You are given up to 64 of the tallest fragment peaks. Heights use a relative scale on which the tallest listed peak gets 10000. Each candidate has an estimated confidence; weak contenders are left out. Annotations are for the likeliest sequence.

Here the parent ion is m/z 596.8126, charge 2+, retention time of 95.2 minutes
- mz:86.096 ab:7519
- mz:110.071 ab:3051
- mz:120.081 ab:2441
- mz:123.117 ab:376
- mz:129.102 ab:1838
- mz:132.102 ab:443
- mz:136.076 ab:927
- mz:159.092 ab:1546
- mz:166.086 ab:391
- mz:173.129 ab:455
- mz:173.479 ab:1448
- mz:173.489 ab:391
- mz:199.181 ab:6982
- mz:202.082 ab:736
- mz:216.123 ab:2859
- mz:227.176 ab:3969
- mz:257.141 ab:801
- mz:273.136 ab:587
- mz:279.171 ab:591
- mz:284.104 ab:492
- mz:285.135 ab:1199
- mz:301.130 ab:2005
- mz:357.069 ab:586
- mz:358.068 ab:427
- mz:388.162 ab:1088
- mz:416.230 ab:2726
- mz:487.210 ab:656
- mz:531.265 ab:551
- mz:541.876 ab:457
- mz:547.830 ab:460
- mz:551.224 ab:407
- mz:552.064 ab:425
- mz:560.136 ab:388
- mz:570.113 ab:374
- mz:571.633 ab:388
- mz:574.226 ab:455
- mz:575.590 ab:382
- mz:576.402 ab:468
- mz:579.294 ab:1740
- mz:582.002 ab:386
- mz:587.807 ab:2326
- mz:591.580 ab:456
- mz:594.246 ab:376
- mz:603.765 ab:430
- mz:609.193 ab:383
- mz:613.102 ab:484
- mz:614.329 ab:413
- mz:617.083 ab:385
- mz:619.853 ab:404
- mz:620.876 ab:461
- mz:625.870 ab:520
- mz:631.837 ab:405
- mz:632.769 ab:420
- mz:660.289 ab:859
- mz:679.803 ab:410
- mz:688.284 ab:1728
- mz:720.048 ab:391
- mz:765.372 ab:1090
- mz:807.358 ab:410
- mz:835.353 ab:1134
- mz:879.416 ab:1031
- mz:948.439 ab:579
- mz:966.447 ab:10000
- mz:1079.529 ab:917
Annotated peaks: L/I immonium = 86.10, H immonium = 110.07, F immonium = 120.08, y1 = 132.10, Y immonium = 136.08, W immonium = 159.09, a2 = 199.18, int(SN) = 202.08, b2 = 227.18, int(HF-CO) = 257.14, int(NW-CO) = 273.14, y2 = 279.17, int(HF) = 285.14, int(NW) = 301.13, int(SNW) = 388.16, y3 = 416.23, int(WYH) = 487.21, b8 2+ = 531.27, int(SNWY) = 551.22, y4 = 579.29, precursor-H2O 2+ = 587.81, b5 = 614.33, y5 = 765.37, y6 = 879.42, y7-H2O = 948.44, y7 = 966.45, y8 = 1079.53
Possible peptides:
- LLSNWYHFL (firm, 99%)
Mods: none
Calculated monoisotopic mass: 1191.6077 Da
Species: Homo sapiens
Stretches of unproven order: none

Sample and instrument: Origin (species): Homo sapiens. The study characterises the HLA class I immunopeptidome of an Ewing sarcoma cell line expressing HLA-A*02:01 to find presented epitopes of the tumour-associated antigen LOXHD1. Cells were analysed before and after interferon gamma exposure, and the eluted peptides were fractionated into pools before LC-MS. Sample details: run type: fraction series; strain: SK-N-MC expressing HLA-A*02:01; material: cells; health: Ewing sarcoma; treatment: interferon gamma; dose: 100 IU/mL; time: 24 h; extract: HLA class I peptides (bb7.2 immunoprecipitation); fraction: 4. Measurement was carried out with no protease digestion. Instrument = Orbitrap Fusion; fragmentation = HCD.